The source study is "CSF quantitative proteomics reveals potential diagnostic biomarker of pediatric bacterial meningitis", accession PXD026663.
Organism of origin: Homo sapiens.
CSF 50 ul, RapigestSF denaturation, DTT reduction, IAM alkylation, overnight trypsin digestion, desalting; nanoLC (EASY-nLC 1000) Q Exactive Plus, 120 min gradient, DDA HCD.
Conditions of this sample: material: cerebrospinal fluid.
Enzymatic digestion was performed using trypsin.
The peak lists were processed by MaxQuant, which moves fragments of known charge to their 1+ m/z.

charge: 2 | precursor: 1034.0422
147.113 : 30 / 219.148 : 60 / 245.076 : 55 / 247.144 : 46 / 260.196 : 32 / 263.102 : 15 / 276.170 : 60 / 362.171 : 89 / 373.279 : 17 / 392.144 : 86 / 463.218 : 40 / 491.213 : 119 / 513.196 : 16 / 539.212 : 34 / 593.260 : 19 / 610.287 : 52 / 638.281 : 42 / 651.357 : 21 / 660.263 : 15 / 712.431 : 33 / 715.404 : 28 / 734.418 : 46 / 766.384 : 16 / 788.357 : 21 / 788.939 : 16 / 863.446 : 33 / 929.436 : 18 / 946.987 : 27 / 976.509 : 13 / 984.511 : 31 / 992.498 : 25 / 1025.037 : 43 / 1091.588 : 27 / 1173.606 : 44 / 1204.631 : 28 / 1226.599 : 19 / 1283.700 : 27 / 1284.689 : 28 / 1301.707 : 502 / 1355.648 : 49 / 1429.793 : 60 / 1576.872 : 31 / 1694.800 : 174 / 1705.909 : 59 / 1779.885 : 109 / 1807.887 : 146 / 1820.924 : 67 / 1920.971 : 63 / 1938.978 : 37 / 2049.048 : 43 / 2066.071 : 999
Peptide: VFDEFKPLVEEPQNLIK with a sodium ion in place of a proton (+21.982 Da); the site is not settled
Confidence in the match: 90%
Peak identities:
147.113 : 30 [y1] / 219.148 : 60 [a2] / 245.076 : 55 [int. DE] / 247.144 : 46 [b2] / 260.196 : 32 [y2] / 263.102 : 15 [int. FD] / 276.170 : 60 [int. FK] / 362.171 : 89 [b3] / 373.279 : 17 [y3] / 392.144 : 86 [int. FDE] / 463.218 : 40 [a4] / 491.213 : 119 [b4] / 513.196 : 16 [unknown] / 539.212 : 34 [int. FDEF] / 593.260 : 19 [unknown] / 610.287 : 52 [a5] / 638.281 : 42 [b5] / 651.357 : 21 [y11++] / 660.263 : 15 [unknown] / 712.431 : 33 [y6] / 715.404 : 28 [y12++] / 734.418 : 46 [unknown] / 766.384 : 16 [unknown] / 788.357 : 21 [unknown] / 788.939 : 16 [y13++] / 863.446 : 33 [unknown] / 929.436 : 18 [unknown] / 946.987 : 27 [unknown] / 976.509 : 13 [b8] / 984.511 : 31 [y16++] / 992.498 : 25 [y8] / 1025.037 : 43 [precursor-H2O++] / 1091.588 : 27 [unknown] / 1173.606 : 44 [unknown] / 1204.631 : 28 [b10] / 1226.599 : 19 [unknown] / 1283.700 : 27 [y11-H2O] / 1284.689 : 28 [y11-NH3] / 1301.707 : 502 [y11] / 1355.648 : 49 [b11] / 1429.793 : 60 [y12] / 1576.872 : 31 [y13] / 1694.800 : 174 [b14] / 1705.909 : 59 [y14] / 1779.885 : 109 [a15] / 1807.887 : 146 [b15] / 1820.924 : 67 [y15] / 1920.971 : 63 [b16] / 1938.978 : 37 [unknown] / 2049.048 : 43 [unknown] / 2066.071 : 999 [unknown]